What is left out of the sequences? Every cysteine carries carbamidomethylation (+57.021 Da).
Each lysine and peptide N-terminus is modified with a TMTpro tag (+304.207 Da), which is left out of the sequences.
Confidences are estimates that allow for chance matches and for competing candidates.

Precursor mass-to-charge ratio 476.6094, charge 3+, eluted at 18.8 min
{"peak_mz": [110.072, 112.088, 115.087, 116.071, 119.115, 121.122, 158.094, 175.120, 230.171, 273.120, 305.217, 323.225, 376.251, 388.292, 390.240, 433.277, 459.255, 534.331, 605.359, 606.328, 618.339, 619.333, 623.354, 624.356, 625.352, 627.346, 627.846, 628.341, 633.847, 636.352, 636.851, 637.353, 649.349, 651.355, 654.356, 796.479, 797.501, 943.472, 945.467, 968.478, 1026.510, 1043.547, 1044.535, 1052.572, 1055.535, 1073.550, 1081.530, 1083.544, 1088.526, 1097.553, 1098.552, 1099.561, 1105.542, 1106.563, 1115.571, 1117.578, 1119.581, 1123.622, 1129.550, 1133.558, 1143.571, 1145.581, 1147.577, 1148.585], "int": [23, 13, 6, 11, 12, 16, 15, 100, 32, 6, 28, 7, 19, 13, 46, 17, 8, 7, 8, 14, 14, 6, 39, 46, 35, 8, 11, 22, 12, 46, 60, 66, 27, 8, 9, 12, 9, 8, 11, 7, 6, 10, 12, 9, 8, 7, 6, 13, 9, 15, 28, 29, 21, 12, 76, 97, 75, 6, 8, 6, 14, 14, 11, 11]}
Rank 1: AGTDGKDR
Reliability: 98%
Modified residues: only the fixed ones; Formula: C47[13C]14H104N14[15N]4O20; Explained intensity: 24%; Backbone bonds with an ion: 5 of 7; Protein match: ATP-dependent RNA helicase DHX15 (Dhx15, O35286); Position in protein: 20-27; Taxon: Mus musculus; Measured neutral mass: 1426.806 Da; Order not fixed by the main ion series: G5-D7
Peaks accounted for: {"y1": 175.12, "y4++": 390.24, "cleaved tag": 305.22, "b4": 649.35, "b1": 376.25, "b2": 433.28, "y1-NH3": 158.09, "b7-H2O++": 618.34, "immonium R-NH3": 112.09, "b7++ isotope": 627.85, "y7": 1052.57, "b7++": 627.35, "b3": 534.33, "y2-NH3": 273.12}

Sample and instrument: The sample was taken from Mus musculus. The sample: material: medial prefrontal cortex. Protease for the digest: trypsin. The mass spectrometer used for acquisition was Orbitrap Fusion Lumos.